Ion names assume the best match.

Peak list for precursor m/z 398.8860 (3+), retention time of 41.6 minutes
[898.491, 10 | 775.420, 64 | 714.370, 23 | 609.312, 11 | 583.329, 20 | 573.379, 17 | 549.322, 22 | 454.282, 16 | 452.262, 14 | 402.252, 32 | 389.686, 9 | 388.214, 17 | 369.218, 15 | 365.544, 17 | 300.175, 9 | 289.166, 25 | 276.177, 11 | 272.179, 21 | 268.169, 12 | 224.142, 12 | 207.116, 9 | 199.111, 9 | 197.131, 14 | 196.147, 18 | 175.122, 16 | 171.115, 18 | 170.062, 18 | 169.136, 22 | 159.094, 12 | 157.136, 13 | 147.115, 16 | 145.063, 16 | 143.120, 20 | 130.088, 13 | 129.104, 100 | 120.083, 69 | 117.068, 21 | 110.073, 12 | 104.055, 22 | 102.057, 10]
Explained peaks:
102.057 → Imm-E
117.068 → a2
120.083 → Imm-F
145.063 → b2
175.122 → y1
289.166 → y2
388.214 → y6(2+)
402.252 → y3
452.262 → y7(2+)
549.322 → y4
775.420 → y6
Possible identities:
  GSFKPEFLNR [0.99]
PTMs: none | Elemental formula: C55H83N15O15 | Precursor neutral mass: 1193.636 Da | Order not fixed by the main ion series: G1-S2, P5-E6
Another precursor seems to contribute: TPVAIMEGHLK, 3+, precursor 399.23. Ions: y1 147.115, b2 199.111, b4 369.218, y4 454.282, y5 583.329, y6 714.370, y8 898.491

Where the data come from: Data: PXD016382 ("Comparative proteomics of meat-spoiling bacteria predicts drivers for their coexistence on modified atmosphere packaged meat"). The sample: material: bacterial cells; medium: meat simulation medium; time: exponential growth phase. The sample was digested using trypsin. Instrument = Q Exactive HF-X; fragmentation = HCD.